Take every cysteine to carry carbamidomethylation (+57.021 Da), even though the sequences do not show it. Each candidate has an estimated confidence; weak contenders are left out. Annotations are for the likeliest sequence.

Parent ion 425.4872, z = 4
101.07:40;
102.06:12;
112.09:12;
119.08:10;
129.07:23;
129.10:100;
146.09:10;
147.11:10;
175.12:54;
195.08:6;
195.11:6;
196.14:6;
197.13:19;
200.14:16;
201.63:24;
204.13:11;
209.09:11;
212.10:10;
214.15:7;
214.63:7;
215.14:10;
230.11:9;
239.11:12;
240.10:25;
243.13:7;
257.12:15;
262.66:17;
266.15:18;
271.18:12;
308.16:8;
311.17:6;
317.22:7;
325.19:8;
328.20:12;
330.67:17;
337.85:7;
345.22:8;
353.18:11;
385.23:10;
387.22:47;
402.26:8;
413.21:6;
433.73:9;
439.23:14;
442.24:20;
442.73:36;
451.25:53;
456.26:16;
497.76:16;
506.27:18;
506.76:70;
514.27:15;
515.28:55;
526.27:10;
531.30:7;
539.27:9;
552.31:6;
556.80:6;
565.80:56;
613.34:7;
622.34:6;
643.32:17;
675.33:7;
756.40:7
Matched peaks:
175.12,y1 +R
402.26,y3 +AR
201.63,y3^2
531.30,y4 +E
266.15,y4^2
330.67,y5^2 +E
387.22,y6^2 +L
451.25,y7^2 +Q
515.28,y8^2 +Q
565.80,y9^2 +T
622.34,y10^2 +L
200.14,b2 +AK
328.20,b3 +Q
456.26,b4 +Q
385.23,y3-NH3
514.27,y4-NH3
643.32,y5-NH3
756.40,y6-NH3
442.24,y7-H2O^2
442.73,y7-NH3^2
506.27,y8-H2O^2
506.76,y8-NH3^2
556.80,y9-H2O^2
613.34,y10-H2O^2
311.17,b3-NH3
439.23,b4-NH3
552.31,b5-NH3
197.13,int. LT-H2O
212.10,int. TQ-H2O
215.14,int. LT
230.11,int. TQ
243.13,int. LE
257.12,int. QQ
101.07,imm. Q
102.06,imm. E
112.09,imm. R-NH3
Candidate peptides: {"AKQQLTQQLEEARR": "98%"}
Modifications: none; Molecular formula: C70H123N25O24; Theoretical neutral mass: 1697.9173 Da; Precursor error: +1.4 ppm; Explained intensity: 67%; Order taken from the database: A1-K2, A12-R13

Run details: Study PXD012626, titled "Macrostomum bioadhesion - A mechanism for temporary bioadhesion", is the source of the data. The sample was sourced from Macrostomum lignano. Sample conditions: strain: DV1. Proteins were digested with trypsin. Acquisition: HCD on Q Exactive.